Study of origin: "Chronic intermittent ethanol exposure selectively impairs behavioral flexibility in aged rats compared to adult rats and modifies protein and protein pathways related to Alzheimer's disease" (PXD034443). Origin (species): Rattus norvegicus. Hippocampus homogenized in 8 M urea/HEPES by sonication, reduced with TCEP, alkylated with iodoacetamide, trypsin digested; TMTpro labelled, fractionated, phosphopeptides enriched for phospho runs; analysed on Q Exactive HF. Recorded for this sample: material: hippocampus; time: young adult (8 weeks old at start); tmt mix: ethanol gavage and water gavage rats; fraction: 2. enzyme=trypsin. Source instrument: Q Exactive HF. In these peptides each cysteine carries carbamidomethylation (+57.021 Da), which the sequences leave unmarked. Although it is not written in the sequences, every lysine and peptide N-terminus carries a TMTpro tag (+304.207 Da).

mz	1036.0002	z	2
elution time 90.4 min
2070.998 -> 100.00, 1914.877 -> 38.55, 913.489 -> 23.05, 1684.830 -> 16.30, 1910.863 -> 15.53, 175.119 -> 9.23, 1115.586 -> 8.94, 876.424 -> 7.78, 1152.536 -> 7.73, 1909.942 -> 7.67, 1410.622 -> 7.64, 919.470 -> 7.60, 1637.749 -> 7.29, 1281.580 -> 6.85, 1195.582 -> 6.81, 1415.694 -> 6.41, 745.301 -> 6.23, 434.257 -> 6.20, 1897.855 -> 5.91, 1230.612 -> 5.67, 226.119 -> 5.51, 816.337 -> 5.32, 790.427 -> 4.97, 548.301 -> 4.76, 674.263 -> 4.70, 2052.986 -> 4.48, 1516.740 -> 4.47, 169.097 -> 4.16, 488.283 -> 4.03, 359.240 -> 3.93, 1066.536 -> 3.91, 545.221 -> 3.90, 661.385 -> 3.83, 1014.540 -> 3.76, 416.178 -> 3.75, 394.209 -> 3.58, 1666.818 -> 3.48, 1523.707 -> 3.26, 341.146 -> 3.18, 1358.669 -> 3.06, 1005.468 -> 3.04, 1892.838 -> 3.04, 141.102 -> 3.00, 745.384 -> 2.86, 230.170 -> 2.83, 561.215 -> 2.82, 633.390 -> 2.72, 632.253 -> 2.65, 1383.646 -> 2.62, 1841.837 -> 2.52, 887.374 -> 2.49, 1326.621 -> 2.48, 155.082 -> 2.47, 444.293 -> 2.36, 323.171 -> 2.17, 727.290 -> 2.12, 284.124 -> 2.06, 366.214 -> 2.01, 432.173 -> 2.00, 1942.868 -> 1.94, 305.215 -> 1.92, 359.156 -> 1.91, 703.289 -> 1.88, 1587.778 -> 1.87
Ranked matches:
#1 ENIEEFEMGAEEAIR: confident
Mass error: -2.0 ppm
Share of listed intensity explained: 48%
Backbone bonds with an ion: 12 of 14
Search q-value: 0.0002
Order not shown by the fragments: A10-E11, A13-I14
What each peak is: {"precursor": 2070.998, "y1": 175.119, "y8": 876.424, "y10": 1152.536, "y12": 1410.622, "b5": 919.470, "y14": 1637.749, "y11": 1281.580, "b7": 1195.582, "b1": 434.257, "b4": 790.427, "b2": 548.301, "y4": 488.283, "y3": 359.240, "b6": 1066.536, "b3": 661.385, "y13": 1523.707, "y9": 1005.468, "y7": 745.384, "a3": 633.390, "b9": 1383.646, "b8": 1326.621, "intact tag": 305.215}